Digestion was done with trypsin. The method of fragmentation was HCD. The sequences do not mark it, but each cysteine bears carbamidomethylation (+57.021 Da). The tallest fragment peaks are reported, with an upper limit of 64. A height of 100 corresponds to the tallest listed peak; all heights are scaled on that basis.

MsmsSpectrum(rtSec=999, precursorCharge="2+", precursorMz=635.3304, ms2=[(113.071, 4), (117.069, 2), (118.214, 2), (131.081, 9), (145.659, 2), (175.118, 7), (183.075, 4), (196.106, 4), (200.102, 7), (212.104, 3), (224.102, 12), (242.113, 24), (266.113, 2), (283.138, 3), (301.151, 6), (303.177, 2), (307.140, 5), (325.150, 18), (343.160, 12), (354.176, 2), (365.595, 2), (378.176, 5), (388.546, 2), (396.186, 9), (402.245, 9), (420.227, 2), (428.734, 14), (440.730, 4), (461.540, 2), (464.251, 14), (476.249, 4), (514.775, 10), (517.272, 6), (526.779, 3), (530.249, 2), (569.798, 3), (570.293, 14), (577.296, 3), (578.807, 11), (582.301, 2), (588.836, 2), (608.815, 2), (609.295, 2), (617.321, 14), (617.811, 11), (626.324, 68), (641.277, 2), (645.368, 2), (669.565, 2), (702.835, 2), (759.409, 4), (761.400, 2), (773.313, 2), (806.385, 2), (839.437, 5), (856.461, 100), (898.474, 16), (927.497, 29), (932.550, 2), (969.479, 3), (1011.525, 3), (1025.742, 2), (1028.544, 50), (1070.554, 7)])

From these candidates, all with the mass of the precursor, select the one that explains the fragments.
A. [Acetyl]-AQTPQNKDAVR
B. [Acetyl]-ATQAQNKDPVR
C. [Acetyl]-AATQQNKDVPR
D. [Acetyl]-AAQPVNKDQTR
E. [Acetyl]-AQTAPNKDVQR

Option E, [Acetyl]-AQTAPNKDVQR.

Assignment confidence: near certain
Assigned peaks: 175.118 y1; 212.104 int PN; 224.102 b2-H2O; 242.113 b2; 283.138 int APN; 301.151 int QTA; 303.177 y2; 325.150 b3-H2O; 343.160 b3; 396.186 b4-H2O; 402.245 y3; 428.734 y7++; 464.251 y8++; 514.775 y9++; 517.272 y4; 569.798 y10-H2O++; 570.293 y10-NH3++; 578.807 y10++; 626.324 precursor-H2O++; 645.368 y5; 759.409 y6; 839.437 y7-NH3; 856.461 y7; 927.497 y8; 1011.525 y9-NH3; 1028.544 y9